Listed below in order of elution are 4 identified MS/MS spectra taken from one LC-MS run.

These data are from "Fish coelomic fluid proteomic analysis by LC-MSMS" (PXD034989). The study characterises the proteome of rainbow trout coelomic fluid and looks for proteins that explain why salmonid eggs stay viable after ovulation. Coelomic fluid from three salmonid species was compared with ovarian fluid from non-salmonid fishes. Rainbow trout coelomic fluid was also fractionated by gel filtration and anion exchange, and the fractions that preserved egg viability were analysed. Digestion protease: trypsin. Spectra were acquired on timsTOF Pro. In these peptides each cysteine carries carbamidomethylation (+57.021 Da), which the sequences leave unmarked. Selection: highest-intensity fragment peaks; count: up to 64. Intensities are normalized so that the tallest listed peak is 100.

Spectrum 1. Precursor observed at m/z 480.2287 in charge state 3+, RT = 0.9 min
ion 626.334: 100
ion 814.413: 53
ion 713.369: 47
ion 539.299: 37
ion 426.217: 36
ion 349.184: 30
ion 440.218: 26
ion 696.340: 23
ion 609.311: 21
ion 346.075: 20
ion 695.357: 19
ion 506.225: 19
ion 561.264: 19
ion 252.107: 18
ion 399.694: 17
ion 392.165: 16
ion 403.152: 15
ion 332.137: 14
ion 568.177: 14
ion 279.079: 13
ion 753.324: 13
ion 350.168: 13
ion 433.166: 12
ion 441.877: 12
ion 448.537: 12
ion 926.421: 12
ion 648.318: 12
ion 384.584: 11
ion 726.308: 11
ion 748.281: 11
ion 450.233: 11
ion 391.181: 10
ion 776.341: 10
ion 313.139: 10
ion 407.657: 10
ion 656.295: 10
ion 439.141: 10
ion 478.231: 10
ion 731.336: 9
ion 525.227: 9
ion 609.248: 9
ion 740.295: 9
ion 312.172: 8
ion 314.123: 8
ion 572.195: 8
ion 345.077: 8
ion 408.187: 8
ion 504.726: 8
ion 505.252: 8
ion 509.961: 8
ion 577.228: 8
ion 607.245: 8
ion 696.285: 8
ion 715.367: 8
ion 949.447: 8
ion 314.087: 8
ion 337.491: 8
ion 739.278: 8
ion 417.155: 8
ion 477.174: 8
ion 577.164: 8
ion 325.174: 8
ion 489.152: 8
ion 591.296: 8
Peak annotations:
| m/z | ion |
|---|---|
| 626.334 | y5 |
| 814.413 | y7 |
| 713.369 | y6 |
| 539.299 | y4 |
| 426.217 | y3 |
| 349.184 | b3 |
| 696.340 | y6-17 |
| 609.311 | y5-17 |
| 695.357 | y6-18 |
| 561.264 | b5-64 |
| 252.107 | int(NH) |
| 726.308 | b6 |
| 450.233 | a4 |
| 313.139 | b5^2 |
| 478.231 | b4 |
| 312.172 | y2 |
| 607.245 | b5-18 |
Proposed peptide: KGYEM[Oxidation]TSSINHR 0.99
Matched intensity: 48%

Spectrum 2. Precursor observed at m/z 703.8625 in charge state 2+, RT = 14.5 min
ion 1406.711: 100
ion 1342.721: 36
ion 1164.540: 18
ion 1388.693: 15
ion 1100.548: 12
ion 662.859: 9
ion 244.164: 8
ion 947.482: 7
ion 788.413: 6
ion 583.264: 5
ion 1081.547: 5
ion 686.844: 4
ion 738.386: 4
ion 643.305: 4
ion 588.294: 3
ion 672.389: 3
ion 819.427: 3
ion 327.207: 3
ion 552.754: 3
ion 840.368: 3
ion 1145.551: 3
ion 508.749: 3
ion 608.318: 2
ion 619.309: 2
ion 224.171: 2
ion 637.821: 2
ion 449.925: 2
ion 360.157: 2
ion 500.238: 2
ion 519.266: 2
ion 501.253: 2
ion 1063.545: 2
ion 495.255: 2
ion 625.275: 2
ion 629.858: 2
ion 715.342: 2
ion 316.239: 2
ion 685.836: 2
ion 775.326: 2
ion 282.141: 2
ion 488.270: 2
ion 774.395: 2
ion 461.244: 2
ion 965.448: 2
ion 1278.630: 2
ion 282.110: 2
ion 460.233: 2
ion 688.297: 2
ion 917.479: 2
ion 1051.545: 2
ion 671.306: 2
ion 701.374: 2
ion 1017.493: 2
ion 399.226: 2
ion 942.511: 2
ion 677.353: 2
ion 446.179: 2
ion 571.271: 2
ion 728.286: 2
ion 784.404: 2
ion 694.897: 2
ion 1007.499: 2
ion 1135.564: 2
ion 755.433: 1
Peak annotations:
| m/z | ion |
|---|---|
| 1406.711 | parent |
| 244.164 | y2 |
| 947.482 | b8 |
| 788.413 | y7 |
| 583.264 | y10^2 |
| 588.294 | y5 |
| 819.427 | b7 |
| 1145.551 | b10-18 |
| 508.749 | b9-18^2 |
| 619.309 | b5 |
| 224.171 | b2-18 |
| 1278.630 | y11 |
| 460.233 | y4 |
| 701.374 | y6 |
| 1017.493 | b9-17 |
| 571.271 | y5-17 |
Proposed peptide: KLTM[Oxidation]ESLQSEPK 0.90
Matched intensity: 45%

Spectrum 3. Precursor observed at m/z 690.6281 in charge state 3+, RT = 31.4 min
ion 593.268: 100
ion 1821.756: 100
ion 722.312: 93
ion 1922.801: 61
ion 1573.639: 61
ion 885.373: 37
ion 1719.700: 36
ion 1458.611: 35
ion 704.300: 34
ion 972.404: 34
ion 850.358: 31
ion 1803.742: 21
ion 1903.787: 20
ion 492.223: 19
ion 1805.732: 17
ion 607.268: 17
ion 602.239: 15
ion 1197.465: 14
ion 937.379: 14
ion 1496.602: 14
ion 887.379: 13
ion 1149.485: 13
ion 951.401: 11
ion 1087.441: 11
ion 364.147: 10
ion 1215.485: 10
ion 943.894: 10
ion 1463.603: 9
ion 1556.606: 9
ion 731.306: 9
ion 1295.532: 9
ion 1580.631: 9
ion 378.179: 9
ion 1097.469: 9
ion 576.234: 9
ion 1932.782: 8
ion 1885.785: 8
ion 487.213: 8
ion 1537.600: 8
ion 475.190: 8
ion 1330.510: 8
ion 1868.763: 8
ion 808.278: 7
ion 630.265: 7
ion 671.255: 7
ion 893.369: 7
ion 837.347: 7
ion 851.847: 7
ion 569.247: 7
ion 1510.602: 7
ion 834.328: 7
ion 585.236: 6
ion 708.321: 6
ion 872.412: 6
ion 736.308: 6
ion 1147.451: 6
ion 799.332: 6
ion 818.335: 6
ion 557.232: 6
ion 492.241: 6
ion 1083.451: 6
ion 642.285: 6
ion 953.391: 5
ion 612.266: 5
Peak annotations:
| m/z | ion |
|---|---|
| 593.268 | y5 |
| 1821.756 | y15 |
| 722.312 | y6 |
| 1922.801 | y16 |
| 1573.639 | y13 |
| 885.373 | y7 |
| 1458.611 | y12 |
| 704.300 | y6-18 |
| 972.404 | y8 |
| 1803.742 | y15-18 |
| 492.223 | y4 |
| 1087.441 | y9 |
| 364.147 | int(TFD) |
| 1215.485 | y10 |
| 1556.606 | y13-17 |
| 378.179 | y3 |
| 487.213 | int(DKDQ) |
| 475.190 | y4-17 |
| 1330.510 | y11 |
| 851.847 | y14-18^2 |
| 492.241 | int(TFDK) |
| 612.266 | b5 |
Proposed peptide: FTTFDKDQDSYETNCAK 0.99
Matched intensity: 61%

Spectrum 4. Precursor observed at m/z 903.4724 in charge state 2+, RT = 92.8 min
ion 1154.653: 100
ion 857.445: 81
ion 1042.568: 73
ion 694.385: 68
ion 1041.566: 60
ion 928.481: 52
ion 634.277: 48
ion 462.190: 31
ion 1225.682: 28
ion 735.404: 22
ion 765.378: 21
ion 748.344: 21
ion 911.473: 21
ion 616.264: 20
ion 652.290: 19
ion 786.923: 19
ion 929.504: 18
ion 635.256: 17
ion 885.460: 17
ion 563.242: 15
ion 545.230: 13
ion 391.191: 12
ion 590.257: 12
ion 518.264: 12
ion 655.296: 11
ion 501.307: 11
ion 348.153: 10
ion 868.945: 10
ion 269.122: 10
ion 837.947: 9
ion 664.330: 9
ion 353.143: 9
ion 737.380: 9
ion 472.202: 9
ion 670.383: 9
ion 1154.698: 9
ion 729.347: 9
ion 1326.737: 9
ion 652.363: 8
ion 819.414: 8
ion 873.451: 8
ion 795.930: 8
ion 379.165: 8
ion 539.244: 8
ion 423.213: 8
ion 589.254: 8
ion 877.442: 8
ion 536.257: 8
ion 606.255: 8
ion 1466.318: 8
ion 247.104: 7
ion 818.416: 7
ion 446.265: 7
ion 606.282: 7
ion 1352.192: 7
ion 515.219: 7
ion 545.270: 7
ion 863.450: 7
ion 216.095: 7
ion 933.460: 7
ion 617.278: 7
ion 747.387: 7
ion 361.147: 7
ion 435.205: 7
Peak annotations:
| m/z | ion |
|---|---|
| 1154.653 | y10 |
| 857.445 | y7 |
| 1042.568 | y9 isotope |
| 694.385 | y6 |
| 1041.566 | y9 |
| 928.481 | y8 |
| 634.277 | b6-18 |
| 462.190 | b4-18 |
| 1225.682 | y11 |
| 765.378 | b7 |
| 748.344 | b7-17 |
| 911.473 | y8-17 |
| 652.290 | b6 |
| 786.923 | y14-18^2 |
| 635.256 | b6-17 |
| 563.242 | b5-18 |
| 837.947 | y15-17^2 |
| 737.380 | a7 |
| 1326.737 | y12 |
| 795.930 | y14^2 |
| 379.165 | b3 |
| 446.265 | y4 |
| 216.095 | b2 |
| 361.147 | b3-18 |
Proposed peptide: NTYTTALLAYTFSLAR 0.99
Matched intensity: 65%